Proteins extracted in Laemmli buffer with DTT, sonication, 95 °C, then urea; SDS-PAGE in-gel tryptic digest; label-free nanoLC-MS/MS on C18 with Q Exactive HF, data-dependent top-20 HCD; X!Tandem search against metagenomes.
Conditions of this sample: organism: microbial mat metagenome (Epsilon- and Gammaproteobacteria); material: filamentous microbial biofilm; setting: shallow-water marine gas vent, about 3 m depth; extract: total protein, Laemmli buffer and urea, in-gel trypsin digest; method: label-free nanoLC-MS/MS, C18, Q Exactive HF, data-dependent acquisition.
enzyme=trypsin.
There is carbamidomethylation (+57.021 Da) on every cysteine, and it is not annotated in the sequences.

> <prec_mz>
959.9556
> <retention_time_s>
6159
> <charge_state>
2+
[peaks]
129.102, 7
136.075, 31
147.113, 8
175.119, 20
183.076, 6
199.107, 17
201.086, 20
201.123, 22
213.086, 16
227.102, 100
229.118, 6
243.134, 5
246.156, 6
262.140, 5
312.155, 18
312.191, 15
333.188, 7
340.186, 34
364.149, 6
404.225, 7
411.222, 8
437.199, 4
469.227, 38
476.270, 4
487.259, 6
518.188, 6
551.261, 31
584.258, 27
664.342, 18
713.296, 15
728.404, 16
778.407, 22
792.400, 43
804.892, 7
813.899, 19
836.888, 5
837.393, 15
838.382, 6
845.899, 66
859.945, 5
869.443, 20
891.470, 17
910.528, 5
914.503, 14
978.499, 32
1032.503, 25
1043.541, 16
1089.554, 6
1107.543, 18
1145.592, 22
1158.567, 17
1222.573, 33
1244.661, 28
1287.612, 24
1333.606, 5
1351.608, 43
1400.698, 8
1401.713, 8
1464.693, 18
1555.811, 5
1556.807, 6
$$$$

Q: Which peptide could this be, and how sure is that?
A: EVPEIEDESVQIM[Oxidation]ASAR
Chance of being right: 90%
Other contenders: none in contention

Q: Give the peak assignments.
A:
175.119 → y1
201.123 → a2
229.118 → b2
246.156 → y2
333.188 → y3
340.186 → int(PEI)
404.225 → y4
437.199 → b4-H2O
469.227 → int(PEIE)
487.259 → y5-CH4SO
551.261 → y5
584.258 → int(PEIED)
664.342 → y6
713.296 → int(PEIEDE)
728.404 → y7-CH4SO
792.400 → y7
813.899 → y15-CH4SO++
836.888 → y15-H2O++
837.393 → y15-NH3++
845.899 → y15++
891.470 → y8
914.503 → y9-CH4SO
978.499 → y9
1043.541 → y10-CH4SO
1107.543 → y10
1158.567 → y11-CH4SO
1222.573 → y11
1287.612 → y12-CH4SO
1333.606 → y12-H2O
1351.608 → y12
1400.698 → y13-CH4SO
1401.713 → y13-CH4SO M+1
1464.693 → y13

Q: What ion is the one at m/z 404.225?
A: m/z 404.225 is assigned as y4, that is, the last 4 residues (ASAR), charge 1+.

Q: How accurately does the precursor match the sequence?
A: Error in ppm: -1.2 (calculated m/z 959.9568).

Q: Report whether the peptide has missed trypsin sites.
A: No site was missed.

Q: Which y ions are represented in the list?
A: y1, y2, y3, y4, y5, y6, y7, y8, y9, y10, y11, y12, y13 and y15.